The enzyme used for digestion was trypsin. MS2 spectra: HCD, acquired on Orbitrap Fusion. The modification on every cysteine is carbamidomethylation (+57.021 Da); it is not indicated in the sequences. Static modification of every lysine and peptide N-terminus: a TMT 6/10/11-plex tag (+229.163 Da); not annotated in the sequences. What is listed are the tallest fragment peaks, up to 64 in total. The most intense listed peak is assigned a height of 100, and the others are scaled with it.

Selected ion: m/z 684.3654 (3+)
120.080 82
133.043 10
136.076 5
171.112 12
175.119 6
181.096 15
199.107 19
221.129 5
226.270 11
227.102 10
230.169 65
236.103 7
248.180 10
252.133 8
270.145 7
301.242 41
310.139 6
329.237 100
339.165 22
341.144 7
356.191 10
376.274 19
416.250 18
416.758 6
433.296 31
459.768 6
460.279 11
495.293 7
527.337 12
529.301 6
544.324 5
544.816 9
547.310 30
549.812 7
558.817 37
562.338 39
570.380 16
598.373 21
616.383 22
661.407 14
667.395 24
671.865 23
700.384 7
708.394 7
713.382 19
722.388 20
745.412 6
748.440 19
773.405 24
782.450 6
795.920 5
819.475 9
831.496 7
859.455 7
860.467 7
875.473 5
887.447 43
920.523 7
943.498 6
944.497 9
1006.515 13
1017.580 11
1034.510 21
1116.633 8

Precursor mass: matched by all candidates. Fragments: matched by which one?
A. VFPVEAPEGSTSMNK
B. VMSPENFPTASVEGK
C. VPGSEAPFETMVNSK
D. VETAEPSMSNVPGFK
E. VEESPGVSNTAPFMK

B, i.e. VMSPENFPTASVEGK. b and y ions that find a matching peak: 3 for A, 14 for B, 2 for C, 3 for D and 2 for E.

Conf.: 99%
What each peak is: 329.237 (b1), 120.080 (F immonium), 230.169 (cleaved tag), 887.447 (b6), 301.242 (a1), 562.338 (y3), 433.296 (y2), 547.310 (b3), 773.405 (b5), 1034.510 (b7), 376.274 (y1), 748.440 (y5), 199.107 (internal PT), 181.096 (internal PT-H2O), 661.407 (y4), 1006.515 (a7), 171.112 (internal PT-CO), 1017.580 (y8), 460.279 (b2), 227.102 (internal PE), 819.475 (y6), 252.133 (internal PTA-H2O), 859.455 (a6), 270.145 (internal PTA), 341.144 (internal PEN), 920.523 (y7), 529.301 (b3-H2O), 745.412 (a5), 544.324 (y3-H2O)